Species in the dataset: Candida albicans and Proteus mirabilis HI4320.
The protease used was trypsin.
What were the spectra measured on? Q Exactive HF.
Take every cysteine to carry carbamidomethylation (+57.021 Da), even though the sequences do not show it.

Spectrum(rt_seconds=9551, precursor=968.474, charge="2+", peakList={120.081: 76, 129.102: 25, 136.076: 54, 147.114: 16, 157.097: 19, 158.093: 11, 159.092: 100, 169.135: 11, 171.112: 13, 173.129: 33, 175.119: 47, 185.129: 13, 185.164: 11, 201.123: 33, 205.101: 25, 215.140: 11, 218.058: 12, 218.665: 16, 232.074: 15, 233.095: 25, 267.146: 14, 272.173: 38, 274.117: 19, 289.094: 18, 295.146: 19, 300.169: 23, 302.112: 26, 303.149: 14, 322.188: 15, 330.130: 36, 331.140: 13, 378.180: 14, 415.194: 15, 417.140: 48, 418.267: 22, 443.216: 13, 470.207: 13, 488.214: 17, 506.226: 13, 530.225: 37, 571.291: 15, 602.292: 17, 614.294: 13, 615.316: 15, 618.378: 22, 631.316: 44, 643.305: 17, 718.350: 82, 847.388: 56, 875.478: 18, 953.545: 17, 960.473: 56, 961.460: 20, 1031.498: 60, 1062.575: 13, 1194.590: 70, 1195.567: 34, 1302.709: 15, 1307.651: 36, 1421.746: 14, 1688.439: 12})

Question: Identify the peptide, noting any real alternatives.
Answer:
1. VDDWLLYAIESPSASGGR, near certain, 98%

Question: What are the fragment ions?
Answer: 159.092 [immonium W], 718.350 [y8+], 1194.590 [y12+], 1031.498 [y11+], 847.388 [y9+], 960.473 [y10+], 136.076 [immonium Y], 417.140 [int(DDW)], 175.119 [y1+], 631.316 [y7+], 530.225 [int(DDWL)], 1307.651 [y13+], 330.130 [b3+], 302.112 [int(DW)], 300.169 [int(WL)], 274.117 [int(DW-CO)], 415.194 [y9-H2O++], 614.294 [y7-NH3+], 185.129 [int(AI)], 158.093 [y1-NH3+]